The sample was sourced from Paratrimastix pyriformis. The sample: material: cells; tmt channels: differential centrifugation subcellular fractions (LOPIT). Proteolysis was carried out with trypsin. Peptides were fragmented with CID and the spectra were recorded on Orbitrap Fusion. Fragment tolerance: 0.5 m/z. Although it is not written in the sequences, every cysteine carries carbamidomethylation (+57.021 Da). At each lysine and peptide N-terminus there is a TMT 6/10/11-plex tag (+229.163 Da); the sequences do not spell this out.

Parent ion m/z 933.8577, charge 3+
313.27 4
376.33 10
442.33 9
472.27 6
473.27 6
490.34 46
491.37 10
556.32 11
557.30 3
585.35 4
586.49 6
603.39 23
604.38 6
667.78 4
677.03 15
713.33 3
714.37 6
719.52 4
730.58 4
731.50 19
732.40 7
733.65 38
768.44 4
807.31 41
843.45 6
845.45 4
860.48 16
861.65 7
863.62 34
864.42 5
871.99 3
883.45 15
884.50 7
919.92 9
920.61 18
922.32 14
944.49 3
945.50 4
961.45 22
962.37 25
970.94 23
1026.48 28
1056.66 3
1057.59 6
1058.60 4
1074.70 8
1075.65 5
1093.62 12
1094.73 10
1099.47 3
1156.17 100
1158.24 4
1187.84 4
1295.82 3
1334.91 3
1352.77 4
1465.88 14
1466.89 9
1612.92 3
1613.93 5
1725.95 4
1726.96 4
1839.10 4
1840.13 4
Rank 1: LVNPDDPISDGIFLLTEQINK (confidence 99%)
Molecular formula: C121[13C]8H209N27[15N]2O39
Calculated monoisotopic mass: 2798.5472 Da
Error: +1.5 ppm
Cleavages seen: 16 of 20
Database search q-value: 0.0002
Organism: Paratrimastix pyriformis
Measured neutral mass: 2798.551 Da
Order taken from the database: L1-V2, P4-D5, P7-I8, S9-D10
Annotated peaks: 376.33 [y1], 490.34 [y2], 603.39 [y3], 731.50 [y4], 860.48 [y5], 1074.70 [y7], 1187.84 [y8], 1334.91 [y9], 442.33 [b2], 556.32 [b3], 768.44 [b5], 883.45 [b6], 1093.62 [b8], 1295.82 [b10], 1352.77 [b11], 677.03 [b11(2+)], 1465.88 [b12], 733.65 [b12(2+)], 1612.92 [b13], 807.31 [b13(2+)], 1725.95 [b14], 863.62 [b14(2+)], 1839.10 [b15], 919.92 [b15(2+)], 970.94 [b16(2+)], 472.27 [y2-H2O], 585.35 [y3-H2O], 714.37 [y4-NH3], 843.45 [y5-NH3], 944.49 [y6-NH3], 1056.66 [y7-H2O], 1057.59 [y7-NH3], 961.45 [y6 or b16-H2O(2+)], 1026.48 [b17-H2O(2+) or b17-NH3(2+)], 491.37 [y2 M+1], 557.30 [b3 M+1], 604.38 [y3 M+1], 732.40 [y4 M+1], 861.65 [y5 M+1], 884.50 [b6 M+1], 1058.60 [y7-NH3 M+1], 1094.73 [b8 M+1], 1466.89 [b12 M+1], 1726.96 [b14 M+1], 1840.13 [b15 M+1]